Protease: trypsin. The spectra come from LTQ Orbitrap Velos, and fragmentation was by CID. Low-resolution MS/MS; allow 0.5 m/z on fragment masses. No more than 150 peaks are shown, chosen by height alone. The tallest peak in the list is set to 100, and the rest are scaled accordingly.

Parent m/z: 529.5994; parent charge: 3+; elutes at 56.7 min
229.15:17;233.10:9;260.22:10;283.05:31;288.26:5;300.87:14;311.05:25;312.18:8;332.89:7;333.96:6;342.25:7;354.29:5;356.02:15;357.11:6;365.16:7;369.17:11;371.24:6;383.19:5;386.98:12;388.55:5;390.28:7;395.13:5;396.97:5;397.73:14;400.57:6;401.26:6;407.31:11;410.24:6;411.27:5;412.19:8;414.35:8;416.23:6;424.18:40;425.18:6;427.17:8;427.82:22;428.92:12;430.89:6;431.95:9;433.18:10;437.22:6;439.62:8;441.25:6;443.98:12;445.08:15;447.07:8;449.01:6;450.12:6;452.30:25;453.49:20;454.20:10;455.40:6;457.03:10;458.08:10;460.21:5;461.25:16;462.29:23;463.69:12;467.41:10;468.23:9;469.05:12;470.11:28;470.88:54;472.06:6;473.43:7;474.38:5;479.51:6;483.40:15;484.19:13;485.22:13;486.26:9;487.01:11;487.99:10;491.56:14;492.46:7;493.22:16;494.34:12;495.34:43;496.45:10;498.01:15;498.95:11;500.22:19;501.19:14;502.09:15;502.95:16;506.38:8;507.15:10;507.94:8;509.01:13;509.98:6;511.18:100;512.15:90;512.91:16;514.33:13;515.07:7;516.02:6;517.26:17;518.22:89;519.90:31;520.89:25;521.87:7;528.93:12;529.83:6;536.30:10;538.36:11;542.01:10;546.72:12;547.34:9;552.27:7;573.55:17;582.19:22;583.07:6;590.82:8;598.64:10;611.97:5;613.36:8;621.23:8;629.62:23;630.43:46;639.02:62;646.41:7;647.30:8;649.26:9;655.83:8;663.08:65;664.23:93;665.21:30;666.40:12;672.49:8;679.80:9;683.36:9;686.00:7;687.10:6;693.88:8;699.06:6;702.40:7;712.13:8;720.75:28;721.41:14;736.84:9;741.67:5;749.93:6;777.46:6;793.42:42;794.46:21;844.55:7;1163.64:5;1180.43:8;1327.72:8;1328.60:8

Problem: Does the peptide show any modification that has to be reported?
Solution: No modifications to list.

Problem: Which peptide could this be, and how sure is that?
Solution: FYLAGNQEQEFLK - almost certain, 99%

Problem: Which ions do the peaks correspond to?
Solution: 260.22 -> y2, 407.31 -> y3, 536.30 -> y4, 793.42 -> y6, 461.25 -> y7++, 518.22 -> y8++, 546.72 -> y9++, 1163.64 -> y10, 639.02 -> y11++, 311.05 -> b2, 424.18 -> b3, 495.34 -> b4, 552.27 -> b5, 462.29 -> b8++, 1180.43 -> b10, 590.82 -> b10++, 1327.72 -> b11, 390.28 -> y3-NH3, 646.41 -> y5-H2O, 283.05 -> a2, 664.23 -> y5 or b11++, 720.75 -> b12++ or y12++, 425.18 -> b3 M+1, 496.45 -> b4 M+1, 1328.60 -> b11 M+1

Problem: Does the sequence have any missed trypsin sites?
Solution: It has none.

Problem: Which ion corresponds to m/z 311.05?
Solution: Peak at m/z 311.05, assigned b2: the first 2 residues (FY), charge 1+.

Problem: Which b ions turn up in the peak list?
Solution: b2, b3, b4, b5, b8, b10 and b11.

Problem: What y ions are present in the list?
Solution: y2, y3, y4, y6, y7, y8, y9, y10 and y11.